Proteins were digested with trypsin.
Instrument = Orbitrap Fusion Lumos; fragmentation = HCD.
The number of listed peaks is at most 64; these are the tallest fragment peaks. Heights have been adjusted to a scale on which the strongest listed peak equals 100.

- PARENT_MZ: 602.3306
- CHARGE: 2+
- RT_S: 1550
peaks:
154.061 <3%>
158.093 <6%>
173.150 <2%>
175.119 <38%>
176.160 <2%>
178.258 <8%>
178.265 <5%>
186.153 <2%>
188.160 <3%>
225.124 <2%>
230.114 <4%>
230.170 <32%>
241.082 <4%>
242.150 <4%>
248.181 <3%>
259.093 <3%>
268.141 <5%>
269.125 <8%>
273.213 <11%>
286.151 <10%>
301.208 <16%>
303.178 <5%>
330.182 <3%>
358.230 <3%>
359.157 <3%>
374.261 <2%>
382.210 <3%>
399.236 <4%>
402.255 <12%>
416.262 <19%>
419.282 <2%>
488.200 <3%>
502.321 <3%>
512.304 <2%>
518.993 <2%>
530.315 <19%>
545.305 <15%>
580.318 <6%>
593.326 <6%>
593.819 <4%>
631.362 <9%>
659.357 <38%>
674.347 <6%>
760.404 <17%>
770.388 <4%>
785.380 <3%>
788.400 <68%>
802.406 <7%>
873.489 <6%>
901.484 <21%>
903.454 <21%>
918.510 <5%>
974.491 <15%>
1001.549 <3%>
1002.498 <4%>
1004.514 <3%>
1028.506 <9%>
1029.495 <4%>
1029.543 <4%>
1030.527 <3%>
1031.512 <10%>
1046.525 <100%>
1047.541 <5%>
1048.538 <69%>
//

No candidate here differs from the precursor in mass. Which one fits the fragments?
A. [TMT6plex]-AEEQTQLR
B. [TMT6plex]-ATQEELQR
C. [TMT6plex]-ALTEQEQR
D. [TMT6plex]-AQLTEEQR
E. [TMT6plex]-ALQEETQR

It's B: [TMT6plex]-ATQEELQR.

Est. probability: 99%
Annotated peaks: 158.093 = y1-NH3; 175.119 = y1; 230.114 = int TQ; 230.170 = whole tag; 241.082 = int EE-H2O; 242.150 = int LQ; 259.093 = int EE; 273.213 = a1; 286.151 = y2-NH3; 301.208 = b1; 303.178 = y2; 359.157 = int TQE; 374.261 = a2; 399.236 = y3-NH3; 402.255 = b2; 416.262 = y3; 488.200 = int TQEE; 502.321 = a3; 512.304 = b3-H2O; 530.315 = b3; 545.305 = y4; 593.326 = precursor-H2O(2+); 593.819 = precursor-NH3(2+); 631.362 = a4; 659.357 = b4; 674.347 = y5; 760.404 = a5; 770.388 = b5-H2O; 785.380 = y6-NH3; 788.400 = b5; 802.406 = y6; 873.489 = a6; 901.484 = b6; 903.454 = y7; 1001.549 = a7; 1029.543 = b7